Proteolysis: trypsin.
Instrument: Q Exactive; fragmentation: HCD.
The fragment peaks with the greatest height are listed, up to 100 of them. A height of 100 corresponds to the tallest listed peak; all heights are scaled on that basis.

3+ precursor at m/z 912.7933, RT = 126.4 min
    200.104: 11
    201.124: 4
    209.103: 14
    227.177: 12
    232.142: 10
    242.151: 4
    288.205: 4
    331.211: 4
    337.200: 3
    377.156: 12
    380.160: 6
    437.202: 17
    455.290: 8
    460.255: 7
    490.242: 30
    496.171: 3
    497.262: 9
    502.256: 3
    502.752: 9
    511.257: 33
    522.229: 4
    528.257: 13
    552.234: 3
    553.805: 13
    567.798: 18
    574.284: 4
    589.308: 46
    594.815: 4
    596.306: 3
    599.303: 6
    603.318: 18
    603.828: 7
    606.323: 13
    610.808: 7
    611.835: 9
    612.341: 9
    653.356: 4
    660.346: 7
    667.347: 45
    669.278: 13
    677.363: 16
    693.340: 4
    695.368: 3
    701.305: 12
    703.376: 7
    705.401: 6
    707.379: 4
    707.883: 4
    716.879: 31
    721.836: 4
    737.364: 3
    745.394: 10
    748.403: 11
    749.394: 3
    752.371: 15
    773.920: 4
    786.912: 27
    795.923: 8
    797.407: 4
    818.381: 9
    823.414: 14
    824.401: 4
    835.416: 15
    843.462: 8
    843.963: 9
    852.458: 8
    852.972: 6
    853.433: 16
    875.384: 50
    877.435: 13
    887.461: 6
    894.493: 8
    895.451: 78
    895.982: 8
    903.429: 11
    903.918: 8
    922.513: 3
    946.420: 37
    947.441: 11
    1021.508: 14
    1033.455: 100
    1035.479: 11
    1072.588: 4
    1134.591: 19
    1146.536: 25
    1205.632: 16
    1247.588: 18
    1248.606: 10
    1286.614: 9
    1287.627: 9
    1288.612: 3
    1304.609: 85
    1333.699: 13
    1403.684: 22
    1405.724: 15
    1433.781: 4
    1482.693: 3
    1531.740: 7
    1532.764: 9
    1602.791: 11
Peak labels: y2 at 232.142, y3 at 331.211, y4 at 460.255, y8 at 875.384, y9 at 946.420, y10 at 1033.455, y11 at 1146.536, y12 at 1247.588, y13 at 1304.609, y14 at 1403.684, y15 at 1531.740, y16 at 1602.791, b2 at 209.103, b3 at 337.200, b7 at 749.394, b10 at 1021.508, b10^2 at 511.257, b11 at 1134.591, b11^2 at 567.798, b12 at 1205.632, b12^2 at 603.318, b13 at 1333.699, b13^2 at 667.347, b14^2 at 716.879, b15^2 at 745.394, b16^2 at 795.923, b17^2 at 852.458, b18^2 at 895.982, y13-H2O at 1286.614, y14-H2O^2 at 693.340, b10-H2O^2 at 502.256, b10-NH3^2 at 502.752, b12-NH3^2 at 594.815, b14-H2O^2 at 707.883, b16-H2O^2 at 786.912, b17-H2O^2 at 843.462, b18-NH3^2 at 887.461, internal-AQ at 200.104, internal-IS at 201.124, b17-H2O^2 M+1 at 843.963, y13-H2O M+1 at 1287.627
Top hit: HAKPISDSNAIAQVGTISAGNDEEVGR (near certain, 99%)
Elemental formula: C113H186N36O43
Calculated mass: 2735.3474 Da
Error: +3.9 ppm
Cleavages seen: 16 of 26
Measured neutral mass: 2735.358 Da
Peptide ends: one end was not made by the enzyme
Residues the ladder does not order: H1-A2, P4-D7, S8-A10, G20-E23, G26-R27